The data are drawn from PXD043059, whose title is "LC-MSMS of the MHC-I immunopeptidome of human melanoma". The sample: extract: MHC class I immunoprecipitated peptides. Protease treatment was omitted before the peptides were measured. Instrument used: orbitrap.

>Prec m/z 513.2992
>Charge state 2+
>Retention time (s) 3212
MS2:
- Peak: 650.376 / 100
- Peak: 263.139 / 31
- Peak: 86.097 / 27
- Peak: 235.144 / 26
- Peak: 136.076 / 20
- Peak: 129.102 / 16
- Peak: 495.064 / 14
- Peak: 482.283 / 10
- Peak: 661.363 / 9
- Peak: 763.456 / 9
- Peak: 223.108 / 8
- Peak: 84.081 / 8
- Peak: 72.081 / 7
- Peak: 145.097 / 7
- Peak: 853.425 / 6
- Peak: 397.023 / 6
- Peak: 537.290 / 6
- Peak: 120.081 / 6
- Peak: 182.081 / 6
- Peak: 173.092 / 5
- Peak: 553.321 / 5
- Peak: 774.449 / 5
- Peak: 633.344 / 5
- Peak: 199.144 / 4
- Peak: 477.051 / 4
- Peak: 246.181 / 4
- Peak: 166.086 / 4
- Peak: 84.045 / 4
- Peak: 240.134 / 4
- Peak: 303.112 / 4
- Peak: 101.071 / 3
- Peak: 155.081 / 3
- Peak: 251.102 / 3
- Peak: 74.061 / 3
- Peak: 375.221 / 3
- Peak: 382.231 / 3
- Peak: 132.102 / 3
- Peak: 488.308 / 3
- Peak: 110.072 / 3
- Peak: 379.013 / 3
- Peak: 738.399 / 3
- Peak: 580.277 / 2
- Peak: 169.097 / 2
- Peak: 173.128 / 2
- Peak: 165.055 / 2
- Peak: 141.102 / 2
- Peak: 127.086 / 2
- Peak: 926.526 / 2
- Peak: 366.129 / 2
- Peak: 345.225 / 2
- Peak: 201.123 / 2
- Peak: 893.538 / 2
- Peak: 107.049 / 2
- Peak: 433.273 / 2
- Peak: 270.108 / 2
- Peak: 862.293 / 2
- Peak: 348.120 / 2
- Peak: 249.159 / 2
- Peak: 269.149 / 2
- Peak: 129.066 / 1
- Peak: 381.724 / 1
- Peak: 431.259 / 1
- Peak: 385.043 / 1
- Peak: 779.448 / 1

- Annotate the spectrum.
  - y1 +L, 132.102
- y3 +GR, 345.225
- y4 +H, 482.283
- y5 +A, 553.321
- y6 +P, 650.376
- y7 +I, 763.456
- y7++, 382.231
- y8 +Y, 926.526
- b2 +VY, 263.139
- b7, 738.399
- y6-NH3, 633.344
- a2, 235.144
- internal PA-CO, 141.102
- internal PA, 169.097
- immonium V, 72.081
- immonium L/I, 86.097
- immonium H, 110.072
- immonium Y, 136.076

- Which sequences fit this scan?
  * VYIPAHGRL: very strong